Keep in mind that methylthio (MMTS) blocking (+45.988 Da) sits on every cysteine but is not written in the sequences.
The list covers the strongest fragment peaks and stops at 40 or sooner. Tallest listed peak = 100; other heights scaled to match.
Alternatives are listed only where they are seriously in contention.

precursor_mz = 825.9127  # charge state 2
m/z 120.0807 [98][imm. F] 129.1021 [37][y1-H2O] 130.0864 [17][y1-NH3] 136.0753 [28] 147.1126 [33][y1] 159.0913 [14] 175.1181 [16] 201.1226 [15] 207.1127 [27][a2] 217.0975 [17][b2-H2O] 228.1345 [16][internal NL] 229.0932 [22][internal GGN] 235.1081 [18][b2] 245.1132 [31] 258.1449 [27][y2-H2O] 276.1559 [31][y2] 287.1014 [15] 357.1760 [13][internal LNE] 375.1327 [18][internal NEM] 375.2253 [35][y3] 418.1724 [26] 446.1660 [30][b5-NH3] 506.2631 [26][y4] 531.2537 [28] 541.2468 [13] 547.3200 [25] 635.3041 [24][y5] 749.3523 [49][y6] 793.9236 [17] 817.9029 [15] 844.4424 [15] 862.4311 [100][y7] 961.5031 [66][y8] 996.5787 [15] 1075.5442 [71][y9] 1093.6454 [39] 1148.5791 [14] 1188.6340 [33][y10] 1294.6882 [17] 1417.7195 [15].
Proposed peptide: FSGGNLNVLNEMVEK 99%
Elemental formula: C71H115N19O24S | Calculated mass: 1649.8083 Da | Precursor mass error: +1.5 ppm | Share of listed intensity explained: 69% | Bond coverage: 11 of 14 | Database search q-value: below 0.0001 | From protein: Trifunctional enzyme subunit alpha, mitochondrial-like (LOC103508477, A0A1S3CZW7) | Measured neutral mass: 1649.811 Da

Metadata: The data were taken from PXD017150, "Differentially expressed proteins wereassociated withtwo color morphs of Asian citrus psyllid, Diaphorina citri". The biological source of the sample is Diaphorina citri. Whole psyllids cryoground, TCA/acetone precipitation, urea/TEAB resuspension, DTT reduction, MMTS alkylation, trypsin digestion, MCX SPE cleanup; LC-MS/MS on a Q Exactive. Proteolysis was carried out with trypsin. Tandem mass spectra were obtained on Q Exactive.